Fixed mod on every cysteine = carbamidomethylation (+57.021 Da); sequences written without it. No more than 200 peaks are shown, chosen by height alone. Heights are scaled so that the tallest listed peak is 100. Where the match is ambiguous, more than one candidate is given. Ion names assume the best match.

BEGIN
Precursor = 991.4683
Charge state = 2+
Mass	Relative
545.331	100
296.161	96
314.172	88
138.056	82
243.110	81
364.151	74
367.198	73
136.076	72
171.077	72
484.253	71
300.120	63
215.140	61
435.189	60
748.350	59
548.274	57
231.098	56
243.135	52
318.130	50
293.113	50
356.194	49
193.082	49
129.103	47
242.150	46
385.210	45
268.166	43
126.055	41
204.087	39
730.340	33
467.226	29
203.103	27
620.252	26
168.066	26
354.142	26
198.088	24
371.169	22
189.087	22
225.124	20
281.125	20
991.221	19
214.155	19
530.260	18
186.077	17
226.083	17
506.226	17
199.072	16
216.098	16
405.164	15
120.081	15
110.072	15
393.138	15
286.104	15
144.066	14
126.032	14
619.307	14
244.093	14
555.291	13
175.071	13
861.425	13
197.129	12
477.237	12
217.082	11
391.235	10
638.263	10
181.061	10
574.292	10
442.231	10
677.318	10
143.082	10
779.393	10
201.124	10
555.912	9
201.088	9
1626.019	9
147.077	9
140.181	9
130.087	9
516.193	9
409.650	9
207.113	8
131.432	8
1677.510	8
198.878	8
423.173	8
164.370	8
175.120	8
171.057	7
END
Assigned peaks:
  193.08 y2
  423.17 y4
  638.26 y6
  243.14 b2
  314.17 b3
  385.21 b4
  548.27 b5
  677.32 b6
  748.35 b7
  175.07 y2-H2O
  405.16 y4-H2O
  620.25 y6-H2O
  225.12 b2-H2O
  296.16 b3-H2O
  367.20 b4-H2O
  530.26 b5-H2O
  730.34 b7-H2O
  215.14 a2
  300.12 int STE-H2O
  318.13 int STE
  356.19 int LQN
  364.15 int AYE
  371.17 int QNQ
  435.19 int AAYE
  442.23 int EALQ
  477.24 int YEAL
  484.25 int LQNQ
  136.08 imm(Y)
Peptide matches: {"ELAAYEALQNQIQSTESS": "high"}
Modified residues: none; Backbone bonds with an ion: 9 of 17; From protein: ethanolamine-phosphate cytidylyltransferase (A0A913XTR2); Residues: 356-373; Observed mass: 1980.922 Da; Order not shown by the fragments: E1-L2, L8-I12, Q13-S14, T15-E16

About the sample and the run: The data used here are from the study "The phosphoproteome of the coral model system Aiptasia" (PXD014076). The biological material was derived from Exaiptasia diaphana. The sample: material: whole anemones; extract: TiO2 phosphopeptide enrichment after high pH fractionation. The digestion used trypsin. Processing: isotope clusters collapsed and converted to charge 1; other peaks left as measured.